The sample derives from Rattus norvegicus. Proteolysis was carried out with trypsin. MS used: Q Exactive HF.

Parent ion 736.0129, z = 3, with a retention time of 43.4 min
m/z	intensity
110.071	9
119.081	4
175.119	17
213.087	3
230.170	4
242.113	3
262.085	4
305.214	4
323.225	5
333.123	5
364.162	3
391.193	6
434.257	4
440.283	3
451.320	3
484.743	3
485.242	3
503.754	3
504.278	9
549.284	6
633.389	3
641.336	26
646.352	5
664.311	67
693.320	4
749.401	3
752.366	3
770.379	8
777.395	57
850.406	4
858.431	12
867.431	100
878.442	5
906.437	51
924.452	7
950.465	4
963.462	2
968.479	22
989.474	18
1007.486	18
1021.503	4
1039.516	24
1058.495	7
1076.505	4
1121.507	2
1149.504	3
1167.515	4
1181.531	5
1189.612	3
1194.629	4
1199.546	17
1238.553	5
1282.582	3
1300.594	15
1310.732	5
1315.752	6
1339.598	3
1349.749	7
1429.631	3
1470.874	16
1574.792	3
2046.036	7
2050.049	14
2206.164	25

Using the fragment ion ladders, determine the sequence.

The precursor appears at m/z 736.0129 with charge 3+; its neutral mass is 2205.017 Da.

Series: y; read from: C-terminus; start: water plus a proton (19.018):
y1 175.119: +156.101 = R
y3 391.193: +216.074 = a gap (could be D + T, or E + S, in either order)
y4 504.278: +113.085 = L/I
y5 641.336: +137.058 = H
y6 770.379: +129.043 = E
y7 867.431: +97.052 = P
y8 968.479: +101.048 = T
y9 1039.516: +71.037 = A
y10 1199.546: +160.030 = C(+57.02)
y11 1300.594: +101.048 = T
y12 1429.631: +129.037 = E
Beyond the last y ion, up to the whole peptide (MH+): 776.39 = a stretch that the mass alone does not identify

From the N-terminus, the b series, with one proton (1.007) as its origin:
b1 434.257: +433.250 = E with the terminal +304.21
b2 549.284: +115.027 = D
b3 664.311: +115.027 = D
b4 777.395: +113.084 = L/I
b5 906.437: +129.042 = E
b6 1007.486: +101.049 = T
b7 1167.515: +160.029 = C(+57.02)
b8 1238.553: +71.038 = A
b9 1339.598: +101.045 = T

So far the sequence reads [+304.2071]-EDDLETC[+57.0215]ATPEHL<gap 216.074>R, with masses in place of the unread parts. I and L are not distinguished.

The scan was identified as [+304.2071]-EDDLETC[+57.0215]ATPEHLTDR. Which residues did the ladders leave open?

TD accounts for the 216.074 gap (calc. 216.075).
Peptide mass: 2205.018 Da (calculated).

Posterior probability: 99%
Marked peaks: 867.431: y7, 664.311: b3, 777.395: b4, 906.437: b5, 641.336: y5, 1039.516: y9, 968.479: y8, 1007.486: b6, 989.474: b6-H2O, 1199.546: y10, 175.119: y1, 1300.594: y11, 110.071: imm H, 504.278: y4, 770.379: y6, 549.284: b2, 391.193: y3, 333.123: internal TC[+57.0215]A, 1181.531: y10-H2O, 878.442: a5, 1238.553: b8, 850.406: y7-NH3, 434.257: b1, 1167.515: b7, 1021.503: y9-H2O, 950.465: y8-H2O, 305.214: intact tag, 262.085: internal TC[+57.0215], 693.320: internal PEHLTD, 485.242: y8++ isotope, 749.401: a4, 1339.598: b9, 752.366: y6-H2O, 484.743: y8++, 364.162: internal PEH, 1282.582: y11-H2O, 1149.504: b7-H2O, 1429.631: y12